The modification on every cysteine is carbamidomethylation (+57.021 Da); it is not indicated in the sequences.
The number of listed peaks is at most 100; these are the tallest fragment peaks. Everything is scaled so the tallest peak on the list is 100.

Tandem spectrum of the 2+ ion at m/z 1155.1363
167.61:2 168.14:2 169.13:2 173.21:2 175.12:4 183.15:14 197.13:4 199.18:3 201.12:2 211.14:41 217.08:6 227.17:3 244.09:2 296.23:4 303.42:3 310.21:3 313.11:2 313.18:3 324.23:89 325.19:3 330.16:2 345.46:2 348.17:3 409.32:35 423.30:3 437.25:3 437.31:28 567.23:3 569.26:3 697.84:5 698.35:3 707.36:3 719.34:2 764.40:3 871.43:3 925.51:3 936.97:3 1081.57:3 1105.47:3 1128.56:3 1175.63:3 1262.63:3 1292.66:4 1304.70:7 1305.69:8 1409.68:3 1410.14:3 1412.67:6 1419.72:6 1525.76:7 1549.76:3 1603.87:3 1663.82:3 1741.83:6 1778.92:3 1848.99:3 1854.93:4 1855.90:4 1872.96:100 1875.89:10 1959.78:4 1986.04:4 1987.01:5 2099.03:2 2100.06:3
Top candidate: LPLIPLNEDERLSLSSAISEL 90%
Elemental formula: C102H173N25O35
Monoisotopic mass: 2308.2526 Da
Error: +2.4 ppm
Intensity explained: 72%
Backbone bonds with an ion: 7 of 20
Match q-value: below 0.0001
Residues whose order the peaks leave open: L1-P2, P5-E8, E10-A17, S19-L21
Fragment assignments:
348.17 → y3
1304.70 → y12
1419.72 → y13
1872.96 → y17
936.97 → y17++
1986.04 → y18
211.14 → b2
324.23 → b3
437.31 → b4
1848.99 → b17
330.16 → y3-H2O
1854.93 → y17-H2O
1855.90 → y17-NH3
183.15 → a2
296.23 → a3
409.32 → a4
199.18 → int(LI-CO)
201.12 → int(LS)
217.08 → int(SE)
227.17 → int(LI)
244.09 → int(NE)
1305.69 → y12 M+1

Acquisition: Origin (species): Bacillus atrophaeus ATCC 9372. Sample details: strain: ATCC 9372; material: spores; extract: SDS-PAGE single band, trypsin digest. Protease for the digest: trypsin. The mass spectrometer used for acquisition was Q Exactive HF.